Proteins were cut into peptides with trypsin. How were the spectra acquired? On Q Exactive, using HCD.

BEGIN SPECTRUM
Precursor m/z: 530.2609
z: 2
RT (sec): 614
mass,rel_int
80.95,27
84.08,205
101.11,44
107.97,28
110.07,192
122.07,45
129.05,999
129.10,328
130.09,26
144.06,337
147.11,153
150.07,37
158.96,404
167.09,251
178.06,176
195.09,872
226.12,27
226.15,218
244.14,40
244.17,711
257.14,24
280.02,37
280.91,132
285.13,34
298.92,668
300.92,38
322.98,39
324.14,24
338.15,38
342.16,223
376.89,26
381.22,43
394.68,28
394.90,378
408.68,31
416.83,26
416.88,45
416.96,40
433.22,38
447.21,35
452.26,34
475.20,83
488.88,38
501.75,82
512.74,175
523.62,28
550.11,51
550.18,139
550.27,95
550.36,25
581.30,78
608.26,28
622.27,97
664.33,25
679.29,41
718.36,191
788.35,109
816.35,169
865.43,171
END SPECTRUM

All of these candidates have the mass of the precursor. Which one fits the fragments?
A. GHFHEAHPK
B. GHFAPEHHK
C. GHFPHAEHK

A
b and y ions that find a matching peak: 15 for A, 8 for B and 7 for C.

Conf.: 0.99
What each peak is: imm. K-NH3 84.08 | imm. K 101.11 | imm. H 110.07 | y1-H2O 129.10 | y1-NH3 130.09 | y1 147.11 | a2 167.09 | b2 195.09 | y2-H2O 226.15 | y2 244.17 | b3-H2O 324.14 | int(HEA) 338.15 | b3 342.16 | y3 381.22 | b7 2+ 408.68 | y7 2+ 433.22 | y4 452.26 | int(HEAH) 475.20 | y8 2+ 501.75 | y5 581.30 | b5 608.26 | b6 679.29 | y6 718.36 | a7 788.35 | b7 816.35 | y7 865.43